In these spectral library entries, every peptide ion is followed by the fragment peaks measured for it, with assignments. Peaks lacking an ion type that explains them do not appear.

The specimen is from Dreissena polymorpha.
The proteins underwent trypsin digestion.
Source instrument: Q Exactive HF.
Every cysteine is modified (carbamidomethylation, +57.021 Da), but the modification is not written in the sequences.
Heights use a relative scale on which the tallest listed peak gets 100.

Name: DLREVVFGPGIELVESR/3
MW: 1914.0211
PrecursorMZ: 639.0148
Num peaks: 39
155.082 34 int(GP)
158.093 9 y1-NH3
175.119 25 y1
201.124 7 a2
212.103 17 int(GPG)
215.139 13 int(IE-CO)
229.118 8 b2
243.134 9 int(IE)
245.127 10 y2-NH3
262.151 52 y2
268.166 9 int(PGI)
385.215 8 b3
391.193 22 y3
397.210 10 int(PGIE)
490.262 48 y4
497.237 4 b4-NH3
500.280 13 y9(2+)
514.260 14 b4
526.781 7 b10-H2O(2+)
585.336 15 y5-H2O
596.299 4 b5-NH3
603.347 61 y5
613.332 29 b5
684.403 22 a6
712.399 52 b6
714.383 13 y6-H2O
732.389 100 y6
831.477 17 a7
845.469 24 y7
859.468 30 b7
888.496 11 a8
902.496 50 y8
916.489 72 b8
999.548 21 y9
1042.569 9 a10
1056.563 18 y10
1070.563 46 b10
1203.644 9 y11
1312.688 4 b12
Probability: 0.99

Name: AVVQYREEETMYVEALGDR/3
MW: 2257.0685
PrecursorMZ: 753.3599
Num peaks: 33
158.093 9 y1-NH3
171.113 47 b2
175.119 59 y1
201.123 11 int(VE-CO)
228.133 14 int(VQ)
229.117 15 int(VE)
235.143 22 int(YV-CO)
263.139 10 int(YV)
270.181 11 b3
300.154 13 int(VEA)
330.140 12 y3-NH3
347.167 39 y3
460.251 32 y4
531.289 64 y5
594.286 11 b10-H2O(2+)
603.296 9 b10(2+)
642.322 13 y6-H2O
660.330 100 y6
759.399 76 y7
922.461 78 y8
975.483 10 b8
994.946 19 y16(2+)
1035.482 15 y9-H2O
1044.484 31 y17(2+)
1053.500 17 y9
1104.529 29 b9
1154.556 18 y10
1177.578 14 a10
1187.570 26 b10-H2O
1205.577 33 b10
1336.622 43 b11
1471.681 9 a12
1499.681 15 b12
Probability: 0.90

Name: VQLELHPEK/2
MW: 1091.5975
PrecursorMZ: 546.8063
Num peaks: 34
84.045 9 imm E-H2O
84.081 21 imm K-NH3
86.097 79 imm L/I
101.071 9 imm Q
110.072 100 imm H
129.102 24 y1-H2O
130.087 13 y1-NH3
147.113 21 y1
199.108 4 int(PE-CO)
200.140 4 a2
211.108 35 b2-NH3
223.155 11 int(LH-CO)
227.102 14 int(PE)
228.134 74 b2
235.119 3 int(HP)
243.135 3 int(LE)
251.149 8 int(LH)
258.143 3 y2-H2O
276.157 4 y2
341.220 8 b3
355.200 4 y3-H2O
362.183 4 int(ELH-H2O)
373.208 83 y3
380.193 14 int(ELH)
488.261 17 y8-H2O(2+)
488.760 18 y8-NH3(2+)
492.256 12 y4-H2O
493.277 34 int(LELH)
510.267 16 y4
623.353 13 y5
752.397 19 y6
865.478 52 y7
976.510 10 y8-NH3
993.527 4 y8
Probability: 0.99

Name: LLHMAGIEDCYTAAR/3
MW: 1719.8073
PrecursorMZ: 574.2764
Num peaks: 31
133.043 25 imm C(cam)
136.076 62 imm Y
158.092 16 y1-NH3
173.093 5 int(TA)
175.119 66 y1
199.181 10 a2
229.128 13 y2-NH3
246.155 21 y2
251.149 5 int(LH)
269.106 11 int(HM)
276.065 8 int(DC)
300.164 4 y3-NH3
317.193 38 y3
364.234 44 b3
397.167 10 int(HMAG)
418.241 100 y4
467.280 4 a4
495.276 14 b4
563.291 5 y5-H2O
566.307 13 b5
581.304 71 y5
595.340 10 a6
623.334 49 b6
708.419 10 a7
736.415 29 b7
741.334 38 y6
856.362 35 y7
865.466 9 b8
967.394 12 y8-H2O
980.479 5 b9
985.402 5 y8
Probability: 0.99

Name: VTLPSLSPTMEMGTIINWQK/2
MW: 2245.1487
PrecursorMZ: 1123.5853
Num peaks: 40
157.098 10 int(PS-CO)
167.082 21 int(PS-H2O)
173.129 11 a2
183.114 21 b2-H2O
185.092 31 int(PS)
199.109 5 int(PT)
201.124 21 b2
257.161 10 y2-H2O
258.145 11 y2-NH3
275.172 14 y2
280.166 46 int(LPS-H2O)
296.197 27 b3-H2O
298.177 30 int(LPS)
385.207 41 int(PSLS)
459.189 6 int(PTME)
461.252 21 y3
480.283 15 b5-H2O
498.294 6 b5
575.293 41 y4
680.404 6 b7-H2O
688.381 35 y5
774.882 5 y13(2+)
801.465 13 y6
902.516 5 y7
942.495 5 y8-NH3
958.466 11 y17-NH3(2+)
959.537 37 y8
966.982 15 y17(2+)
1090.576 27 y9
1219.613 20 y10
1350.671 19 y11
1451.702 11 y12
1531.726 13 y13-NH3
1548.758 100 y13
1618.780 6 y14-NH3
1635.782 44 y14
1636.794 49 y14 iso1
1835.904 5 y16
1836.919 9 y16 iso1
1932.961 20 y17
Probability: 0.99

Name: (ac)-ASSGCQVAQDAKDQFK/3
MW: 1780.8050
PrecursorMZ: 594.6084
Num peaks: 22
129.102 100 y1-H2O
130.086 23 y1-NH3
133.043 18 imm C(cam)
147.113 28 y1
173.092 14 a2
183.076 19 b2-H2O
201.087 13 b2
270.106 19 b3-H2O
294.181 12 y2
315.129 15 int(AQD)
346.117 17 int(GCQ)
525.762 20 y9(2+)
537.263 22 y4
575.299 18 y10(2+)
630.812 19 y11-NH3(2+)
736.398 29 y6
747.860 18 y13(2+)
851.422 26 y7
962.469 18 y8-NH3
979.487 11 y8
1050.523 55 y9
1149.589 18 y10
Probability: 0.99